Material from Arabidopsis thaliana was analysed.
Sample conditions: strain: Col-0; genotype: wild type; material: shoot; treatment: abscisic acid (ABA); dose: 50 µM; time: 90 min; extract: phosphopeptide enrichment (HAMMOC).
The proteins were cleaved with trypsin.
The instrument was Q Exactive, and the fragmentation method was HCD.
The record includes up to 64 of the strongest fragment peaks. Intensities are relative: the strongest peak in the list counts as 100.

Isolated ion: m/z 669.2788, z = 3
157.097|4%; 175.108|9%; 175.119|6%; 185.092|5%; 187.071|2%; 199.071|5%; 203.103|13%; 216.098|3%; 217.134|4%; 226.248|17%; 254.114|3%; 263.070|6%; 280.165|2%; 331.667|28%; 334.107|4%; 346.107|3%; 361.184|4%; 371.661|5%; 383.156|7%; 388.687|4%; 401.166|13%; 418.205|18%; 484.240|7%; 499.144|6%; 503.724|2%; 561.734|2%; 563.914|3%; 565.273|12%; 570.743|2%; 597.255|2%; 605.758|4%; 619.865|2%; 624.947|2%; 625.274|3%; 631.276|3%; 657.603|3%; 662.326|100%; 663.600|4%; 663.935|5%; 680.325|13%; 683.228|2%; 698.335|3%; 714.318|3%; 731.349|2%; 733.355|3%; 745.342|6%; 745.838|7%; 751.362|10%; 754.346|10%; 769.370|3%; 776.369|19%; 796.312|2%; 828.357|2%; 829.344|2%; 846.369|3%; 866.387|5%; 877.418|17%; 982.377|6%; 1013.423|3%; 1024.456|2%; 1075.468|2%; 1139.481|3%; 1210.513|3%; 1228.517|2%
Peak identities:
a(2)+ 175.108
y(1)+ 175.119
b(2)-H2O+ 185.092
internal-AD 187.071
b(2)+ 203.103
internal-TN 216.098
internal-DM(ox) 263.070
y(6)++ 331.667
internal-ADM(ox) 334.107
y(3)+ 361.184
y(7)++ 388.687
b(4)-H3PO4+ 401.166
y(4)+ 418.205
internal-PSLAD 484.240
b(4)+ 499.144
y(9)-H2O++ 503.724
y(10)-NH3++ 561.734
y(5)+ 565.273
y(11)++ 605.758
internal-PSLADM(ox) 631.276
y(6)+ 662.326
p-NH3+++ 663.600
p-NH3+++ 13C 663.935
b(6)+ 683.228
b(7)-H3PO4+ 698.335
y(14)-H2O++ 745.342
y(14)-NH3++ 745.838
y(14)++ 754.346
b(8)-H3PO4+ 769.370
y(7)+ 776.369
b(7)+ 796.312
y(8)+ 877.418
b(9)+ 982.377
y(9)+ 1024.456
y(10)+ 1139.481
y(11)+ 1210.513
Sequence: TTS(ph)EPSLADM(ox)TNPFGGER
Match confidence: 80%
Alternative assignments: TT(ph)SEPSLADM(ox)TNPFGGER, probability 10%; T(ph)TSEPSLADM(ox)TNPFGGER, probability 5%